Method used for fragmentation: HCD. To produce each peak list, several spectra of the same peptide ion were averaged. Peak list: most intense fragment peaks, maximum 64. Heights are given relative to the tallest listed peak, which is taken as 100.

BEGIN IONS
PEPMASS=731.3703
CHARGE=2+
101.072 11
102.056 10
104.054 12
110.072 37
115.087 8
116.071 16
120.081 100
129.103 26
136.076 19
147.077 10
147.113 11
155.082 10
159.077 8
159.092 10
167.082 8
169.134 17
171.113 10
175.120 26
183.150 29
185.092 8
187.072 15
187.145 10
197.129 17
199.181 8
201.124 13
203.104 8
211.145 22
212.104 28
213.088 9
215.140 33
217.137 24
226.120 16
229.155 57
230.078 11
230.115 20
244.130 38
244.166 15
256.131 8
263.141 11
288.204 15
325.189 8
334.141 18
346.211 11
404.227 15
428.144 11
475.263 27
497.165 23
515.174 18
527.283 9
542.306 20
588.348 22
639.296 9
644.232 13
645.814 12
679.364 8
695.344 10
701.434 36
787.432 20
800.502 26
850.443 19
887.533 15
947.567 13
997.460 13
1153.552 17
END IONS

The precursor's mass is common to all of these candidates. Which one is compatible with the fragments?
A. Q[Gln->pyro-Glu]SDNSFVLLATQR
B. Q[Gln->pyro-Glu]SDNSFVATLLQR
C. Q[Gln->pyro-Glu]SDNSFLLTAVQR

A (Q[Gln->pyro-Glu]SDNSFVLLATQR).

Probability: 0.99
Marked peaks:
175.120 y1
404.227 y3
475.263 y4
588.348 y5
701.434 y6
800.502 y7
947.567 y8
428.144 b4
515.174 b5
497.165 b5-H2O
644.232 b6-H2O
101.072 imm(Q)
120.081 imm(F)